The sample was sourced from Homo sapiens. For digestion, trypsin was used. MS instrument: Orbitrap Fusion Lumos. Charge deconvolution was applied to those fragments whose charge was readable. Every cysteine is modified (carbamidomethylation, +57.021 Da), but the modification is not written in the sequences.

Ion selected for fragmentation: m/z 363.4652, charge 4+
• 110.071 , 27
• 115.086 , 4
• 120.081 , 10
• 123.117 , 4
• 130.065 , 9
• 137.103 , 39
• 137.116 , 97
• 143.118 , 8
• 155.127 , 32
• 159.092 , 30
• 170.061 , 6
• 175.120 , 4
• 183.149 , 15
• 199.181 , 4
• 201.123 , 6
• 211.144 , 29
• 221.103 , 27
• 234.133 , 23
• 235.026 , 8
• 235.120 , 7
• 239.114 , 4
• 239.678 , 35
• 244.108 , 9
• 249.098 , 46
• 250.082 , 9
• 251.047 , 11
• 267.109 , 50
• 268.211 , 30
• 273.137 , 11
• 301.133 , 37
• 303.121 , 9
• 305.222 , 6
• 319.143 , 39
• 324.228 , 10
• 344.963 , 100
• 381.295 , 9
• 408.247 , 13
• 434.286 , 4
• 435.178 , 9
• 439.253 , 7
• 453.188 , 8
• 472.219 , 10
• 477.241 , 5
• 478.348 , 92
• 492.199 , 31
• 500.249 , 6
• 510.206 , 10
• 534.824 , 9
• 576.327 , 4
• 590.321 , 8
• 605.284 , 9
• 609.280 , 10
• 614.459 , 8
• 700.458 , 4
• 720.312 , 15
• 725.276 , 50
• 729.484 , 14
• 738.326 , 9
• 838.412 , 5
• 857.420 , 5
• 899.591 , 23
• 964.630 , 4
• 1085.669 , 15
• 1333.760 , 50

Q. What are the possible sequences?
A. VEHWGLDK(+8.01)PLLK(+8.01) (confidence 0.99)

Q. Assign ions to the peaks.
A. 137.12: y1-18 | 478.35: y4 | 1333.76: y11-18 | 239.68: y4(2+) | 155.13: y1 | 159.09: W immonium | 268.21: y2 | 110.07: H immonium | 899.59: y8 | 1085.67: y9 | 729.48: y6 | 408.25: y10(3+) | 324.23: int. PLL | 609.28: b5 | 510.21: int. EHWG | 472.22: int. WGLD | 534.82: y9-17(2+) | 435.18: int. EHW-18 | 381.30: y3 | 614.46: y5 | 453.19: int. EHW | 201.12: a2

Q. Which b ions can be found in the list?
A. b5.